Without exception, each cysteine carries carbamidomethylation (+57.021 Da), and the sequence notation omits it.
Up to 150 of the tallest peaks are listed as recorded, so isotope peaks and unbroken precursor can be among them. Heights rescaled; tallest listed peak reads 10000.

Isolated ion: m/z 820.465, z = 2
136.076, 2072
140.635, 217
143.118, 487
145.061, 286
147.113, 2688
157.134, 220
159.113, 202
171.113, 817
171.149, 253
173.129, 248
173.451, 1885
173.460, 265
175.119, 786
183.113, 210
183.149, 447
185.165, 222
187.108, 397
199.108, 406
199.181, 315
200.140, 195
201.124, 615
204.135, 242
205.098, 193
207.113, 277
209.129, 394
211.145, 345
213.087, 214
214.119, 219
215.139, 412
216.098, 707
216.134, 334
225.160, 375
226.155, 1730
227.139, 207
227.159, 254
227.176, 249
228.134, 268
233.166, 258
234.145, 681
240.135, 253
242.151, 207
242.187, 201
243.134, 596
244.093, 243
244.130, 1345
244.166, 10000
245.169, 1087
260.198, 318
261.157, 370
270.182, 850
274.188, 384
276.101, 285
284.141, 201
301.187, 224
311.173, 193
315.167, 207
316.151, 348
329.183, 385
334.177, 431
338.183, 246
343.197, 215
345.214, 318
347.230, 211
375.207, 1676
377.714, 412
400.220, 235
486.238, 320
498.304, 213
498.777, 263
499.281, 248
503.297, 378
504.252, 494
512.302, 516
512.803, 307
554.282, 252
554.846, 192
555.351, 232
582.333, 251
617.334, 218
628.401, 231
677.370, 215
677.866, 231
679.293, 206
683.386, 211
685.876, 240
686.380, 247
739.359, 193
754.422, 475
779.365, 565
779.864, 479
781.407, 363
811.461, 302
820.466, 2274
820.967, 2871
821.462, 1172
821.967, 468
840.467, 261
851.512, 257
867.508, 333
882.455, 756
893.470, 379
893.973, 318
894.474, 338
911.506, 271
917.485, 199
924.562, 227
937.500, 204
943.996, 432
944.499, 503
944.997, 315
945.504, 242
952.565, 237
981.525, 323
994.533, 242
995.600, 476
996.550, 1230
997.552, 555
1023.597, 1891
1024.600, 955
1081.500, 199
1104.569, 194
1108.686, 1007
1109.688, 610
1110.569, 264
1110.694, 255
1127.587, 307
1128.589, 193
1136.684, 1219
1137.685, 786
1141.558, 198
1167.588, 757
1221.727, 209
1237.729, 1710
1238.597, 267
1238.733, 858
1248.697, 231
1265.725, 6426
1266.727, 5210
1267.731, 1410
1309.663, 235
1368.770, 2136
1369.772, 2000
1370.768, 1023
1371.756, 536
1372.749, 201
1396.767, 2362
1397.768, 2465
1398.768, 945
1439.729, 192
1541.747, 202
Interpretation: LGVPTRVQTAIEMPK (0.99)
Modifications: none | Calculated monoisotopic mass: 1638.9127 Da | Backbone bonds with an ion: 10 of 14 | Source protein: Uridylate kinase (pyrH, Q8R6G5) | Residues: 95-109
What each peak is: 143.118: a2, 147.113: y1, 171.113: b2, 199.108: internal-PT, 200.140: internal-VQ-28, 215.139: internal-IE-28, 226.155: y2-18, 227.139: y2-17, 227.159: y2-18 13C, 228.134: internal-VQ, 242.187: a3, 243.134: internal-IE, 244.166: y2, 245.169: y2 13C, 270.182: b3, 311.173: internal-VQT-18, 329.183: internal-VQT, 375.207: y3, 400.220: internal-VQTA, 486.238: y4-18, 503.297: b10-18^2, 504.252: y4, 512.302: b10^2, 512.803: b10^2 13C, 617.334: y5, 677.370: y12-17^2, 677.866: y12-17^2 13C, 683.386: internal-PTRVQT, 685.876: y12^2, 686.380: y12^2 13C, 811.461: precursor-18^2, 820.466: precursor^2, 820.967: precursor^2 13C, 821.462: precursor^2 13C2, 821.967: precursor^2 13C3, 851.512: b8, 917.485: y8, 924.562: a9, 952.565: b9, 995.600: a10, 1023.597: b10, 1024.600: b10 13C, 1108.686: a11, 1109.688: a11 13C, 1110.694: a11 13C2, 1136.684: b11, 1137.685: b11 13C, 1237.729: a12, 1238.733: a12 13C, 1248.697: b12-17, 1265.725: b12, 1266.727: b12 13C, 1267.731: b12 13C2, 1368.770: a13, 1369.772: a13 13C, 1370.768: a13 13C2, 1396.767: b13, 1397.768: b13 13C, 1398.768: b13 13C2

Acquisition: Organism of origin: Fusobacterium nucleatum subsp. nucleatum ATCC 23726. Recorded for this sample: strain: ATCC 23726; material: cells; genome: NZ_CP028109.1. The digest was prepared with trypsin. Instrument = Orbitrap Fusion; fragmentation = HCD.